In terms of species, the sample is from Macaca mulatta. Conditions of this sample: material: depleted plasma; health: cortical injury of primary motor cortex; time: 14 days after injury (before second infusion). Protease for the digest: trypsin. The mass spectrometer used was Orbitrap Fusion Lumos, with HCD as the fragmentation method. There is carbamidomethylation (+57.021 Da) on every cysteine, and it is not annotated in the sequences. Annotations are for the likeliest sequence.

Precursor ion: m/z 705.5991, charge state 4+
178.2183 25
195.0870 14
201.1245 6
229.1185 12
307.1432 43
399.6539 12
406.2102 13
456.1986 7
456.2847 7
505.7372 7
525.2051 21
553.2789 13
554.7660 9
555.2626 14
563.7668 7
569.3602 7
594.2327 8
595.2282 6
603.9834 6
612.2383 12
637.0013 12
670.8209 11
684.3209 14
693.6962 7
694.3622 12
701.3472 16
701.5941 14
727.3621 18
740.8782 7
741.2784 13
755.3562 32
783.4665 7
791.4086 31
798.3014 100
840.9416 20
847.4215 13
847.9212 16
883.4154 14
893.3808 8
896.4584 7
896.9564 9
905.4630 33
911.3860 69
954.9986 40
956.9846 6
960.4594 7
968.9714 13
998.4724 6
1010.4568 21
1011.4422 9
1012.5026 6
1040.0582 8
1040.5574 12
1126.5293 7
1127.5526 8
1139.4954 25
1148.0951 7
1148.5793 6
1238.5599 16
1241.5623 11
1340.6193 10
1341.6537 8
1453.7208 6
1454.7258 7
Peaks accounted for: y2 +CK = 307.1432; y3 +V = 406.2102; y4 +F = 553.2789; y5 +M = 684.3209; y6 +A = 755.3562; y8 +DK = 998.4724; y9 +Q = 1126.5293; y9^2 = 563.7668; y10 +D = 1241.5623; y11 +V = 1340.6193; y11^2 = 670.8209; y12 +L = 1453.7208; y12^2 = 727.3621; y13^2 +K = 791.4086; y14^2 +V = 840.9416; y15^2 +E = 905.4630; y15^3 = 603.9834; y16^2 +V = 954.9986; y16^3 = 637.0013; y18^2 +GI = 1040.0582; y18^3 = 693.6962; y20^2 +SE = 1148.0951; y24^2 = 1341.6537; b2 +HG = 195.0870; b5 +NTD = 525.2051; b6 +S = 612.2383; b7 +E = 741.2784; b8 +G = 798.3014; b8^2 = 399.6539; b9 +I = 911.3860; b9^2 = 456.1986; b10 +V = 1010.4568; b10^2 = 505.7372; b11 +E = 1139.4954; b12 +V = 1238.5599; b16^2 = 847.4215; b18^2 +QD = 968.9714; y9-H2O^2 = 554.7660; y9-NH3^2 = 555.2626; y15-H2O^2 = 896.4584; y15-NH3^2 = 896.9564; b6-H2O = 594.2327; b9-H2O = 893.3808; b18-NH3^2 = 960.4594; p-NH3^4 = 701.3472; int. VE-CO = 201.1245; int. VE = 229.1185; int. VEVK = 456.2847; p-NH3^4 M+1 = 701.5941; b16^2 M+1 = 847.9212; y18^2 M+1 = 1040.5574; y12 M+1 = 1454.7258
What it could be:
1. HGNTDSEGIVEVKLVDQDKAMFVCK (near certain, 99%)
Theoretical neutral mass: 2818.3630 Da
Mass error: +1.5 ppm
Cleavages seen: 21 of 24
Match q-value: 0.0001
Residues the ladder does not order: N3-D5, C24-K25